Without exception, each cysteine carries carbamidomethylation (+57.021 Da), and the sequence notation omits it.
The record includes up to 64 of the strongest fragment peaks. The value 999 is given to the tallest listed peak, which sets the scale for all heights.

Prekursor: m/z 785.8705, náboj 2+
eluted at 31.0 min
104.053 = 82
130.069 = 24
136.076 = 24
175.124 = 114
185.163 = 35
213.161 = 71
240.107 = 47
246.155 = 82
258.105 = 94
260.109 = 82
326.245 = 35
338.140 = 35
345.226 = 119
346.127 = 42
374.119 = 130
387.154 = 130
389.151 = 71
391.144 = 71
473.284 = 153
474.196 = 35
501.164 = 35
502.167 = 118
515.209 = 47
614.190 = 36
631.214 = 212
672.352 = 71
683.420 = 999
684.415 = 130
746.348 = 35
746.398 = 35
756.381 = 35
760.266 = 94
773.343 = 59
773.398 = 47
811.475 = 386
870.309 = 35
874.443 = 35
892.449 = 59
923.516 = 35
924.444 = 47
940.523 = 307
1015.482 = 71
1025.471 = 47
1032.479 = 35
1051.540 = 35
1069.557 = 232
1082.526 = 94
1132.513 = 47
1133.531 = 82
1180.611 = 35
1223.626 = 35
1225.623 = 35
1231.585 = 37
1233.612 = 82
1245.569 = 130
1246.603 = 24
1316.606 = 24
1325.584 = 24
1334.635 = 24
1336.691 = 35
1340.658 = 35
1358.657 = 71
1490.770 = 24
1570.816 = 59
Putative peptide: (pyro)-QMMQEEQPLQVAR (high, 99%)
Modifications: cyclisation to pyroglutamate on the N-terminus; Formula: C65H107N19O22S2; Monoisotopic mass: 1569.7279 Da; Explained intensity: 59%; Precursor neutral mass: 1569.726 Da; Order taken from the database: Q1-M3, P8-L9, A12-R13
Explained peaks:
104.053 → immonium M
246.155 → y2
345.226 → y3
346.127 → a3
374.119 → b3
387.154 → internal-QEE
389.151 → internal-MQE
391.144 → internal-MMQ
473.284 → y4
515.209 → internal-QEEQ
614.190 → b5-NH3
631.214 → b5
683.420 → y6
760.266 → b6
811.475 → y7
870.309 → b7-H2O
940.523 → y8
1051.540 → y9-H2O
1069.557 → y9
1180.611 → y10-NH3
1325.584 → b11

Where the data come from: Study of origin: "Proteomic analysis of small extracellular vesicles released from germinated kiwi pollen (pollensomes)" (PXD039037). Source organism: Actinidia chinensis. Extracellular vesicles (pollensomes) were isolated from the medium of kiwi pollen germinated in vitro and profiled by proteomics. The aim was to characterise the vesicle proteome and its markers such as ALIX homolog. Sample details: material: extracellular vesicles from pollen; treatment: germinated pollen; medium: germination medium (10% sucrose, boric acid, calcium nitrate). Protease used: trypsin. Mass spectrometer: TripleTOF 6600.